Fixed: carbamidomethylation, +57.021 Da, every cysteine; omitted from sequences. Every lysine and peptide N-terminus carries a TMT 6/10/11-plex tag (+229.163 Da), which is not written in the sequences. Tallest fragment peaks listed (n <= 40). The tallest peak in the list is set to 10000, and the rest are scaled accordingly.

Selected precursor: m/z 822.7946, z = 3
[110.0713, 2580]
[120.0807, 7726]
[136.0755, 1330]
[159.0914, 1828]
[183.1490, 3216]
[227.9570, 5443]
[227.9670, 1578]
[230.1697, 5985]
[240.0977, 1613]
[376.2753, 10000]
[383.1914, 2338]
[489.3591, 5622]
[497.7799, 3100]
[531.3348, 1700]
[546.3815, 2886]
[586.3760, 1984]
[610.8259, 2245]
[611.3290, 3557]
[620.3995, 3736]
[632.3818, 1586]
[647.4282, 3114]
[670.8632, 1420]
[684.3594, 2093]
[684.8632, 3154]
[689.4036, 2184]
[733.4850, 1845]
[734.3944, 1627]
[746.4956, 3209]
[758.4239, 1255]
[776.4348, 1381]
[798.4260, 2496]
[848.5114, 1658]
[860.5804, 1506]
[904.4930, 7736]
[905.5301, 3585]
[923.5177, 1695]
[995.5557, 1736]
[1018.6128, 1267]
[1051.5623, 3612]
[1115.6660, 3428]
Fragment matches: y1 +K 376.2753, y2 +I 489.3591, y3 +M 620.3995, y4 +L 733.4850, y5 +D 848.5114, y6 +G 905.5301, y7 +I 1018.6128, y8 +P 1115.6660, b3 +TIS 531.3348, b4 +T 632.3818, b5 +G 689.4036, b6 +S 776.4348, b7 +Q 904.4930, b8 +F 1051.5623, b6-H2O 758.4239, int. PIGD 383.1914, imm. F 120.0807, tag ion 230.1697
Candidate sequences:
#1 TISTGSQFVNSPIGDLMIK, probability 99%
Elemental formula: C104[13C]8H186N24[15N]2O33S
Mass error: +0.6 ppm
Taxon: Drosophila melanogaster
Residues whose order the peaks leave open: T1-S3, V9-S11

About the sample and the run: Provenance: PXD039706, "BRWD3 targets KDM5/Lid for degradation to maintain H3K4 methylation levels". In terms of species, the sample is from Drosophila melanogaster. Digestion of the proteins employed trypsin. Setup: Orbitrap Fusion, HCD.